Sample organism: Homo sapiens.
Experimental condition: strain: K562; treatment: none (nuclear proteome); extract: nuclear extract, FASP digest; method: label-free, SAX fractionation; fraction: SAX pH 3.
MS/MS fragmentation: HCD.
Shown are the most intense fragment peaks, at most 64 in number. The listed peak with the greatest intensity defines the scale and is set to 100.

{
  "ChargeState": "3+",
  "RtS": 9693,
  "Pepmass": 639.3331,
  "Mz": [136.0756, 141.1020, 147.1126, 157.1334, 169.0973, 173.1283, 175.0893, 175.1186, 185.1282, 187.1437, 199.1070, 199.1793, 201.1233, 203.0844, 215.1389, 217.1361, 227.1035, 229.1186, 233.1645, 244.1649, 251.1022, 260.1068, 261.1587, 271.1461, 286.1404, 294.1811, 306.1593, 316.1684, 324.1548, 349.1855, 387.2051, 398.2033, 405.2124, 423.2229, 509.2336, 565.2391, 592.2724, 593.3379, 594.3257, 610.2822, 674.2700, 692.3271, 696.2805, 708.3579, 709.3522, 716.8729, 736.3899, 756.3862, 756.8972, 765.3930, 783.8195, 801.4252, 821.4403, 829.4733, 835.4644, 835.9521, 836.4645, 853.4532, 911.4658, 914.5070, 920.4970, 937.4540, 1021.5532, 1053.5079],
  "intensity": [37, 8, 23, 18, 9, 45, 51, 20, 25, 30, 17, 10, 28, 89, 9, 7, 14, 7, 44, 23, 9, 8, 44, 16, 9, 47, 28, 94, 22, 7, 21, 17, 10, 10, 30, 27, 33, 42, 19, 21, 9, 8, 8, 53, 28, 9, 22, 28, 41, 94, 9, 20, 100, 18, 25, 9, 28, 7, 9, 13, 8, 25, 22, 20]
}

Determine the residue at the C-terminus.
K (lysine).

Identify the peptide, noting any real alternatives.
{"AMLAPPEGQTVLDGLEFK": "very high"}

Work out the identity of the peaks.
821.4403,y7
765.3930,y14(2+)
316.1684,b3
203.0844,b2
708.3579,y6
175.0893,a2
294.1811,y2
173.1283,internal TV-CO
509.2336,internal PPEGQ
201.1233,internal TV
756.3862,y14-H2O(2+)
185.1282,internal LA
147.1126,y1
1021.5532,y9
324.1548,internal PPE
387.2051,b4
610.2822,internal PPEGQT
157.1334,internal LA-CO
199.1070,internal PE-CO
227.1035,internal PE
405.2124,y3-H2O
423.2229,y3
716.8729,y13(2+)
286.1404,internal LDG
169.0973,internal AP
141.1020,internal AP-CO
229.1186,internal LD

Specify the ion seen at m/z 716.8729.
The ion at m/z 716.8729 is y13(2+), corresponding to the last 13 residues (PEGQTVLDGLEFK), charge 2+.

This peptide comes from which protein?
Structural maintenance of chromosomes protein 2 (SMC2, O95347), residues 1054 to 1071.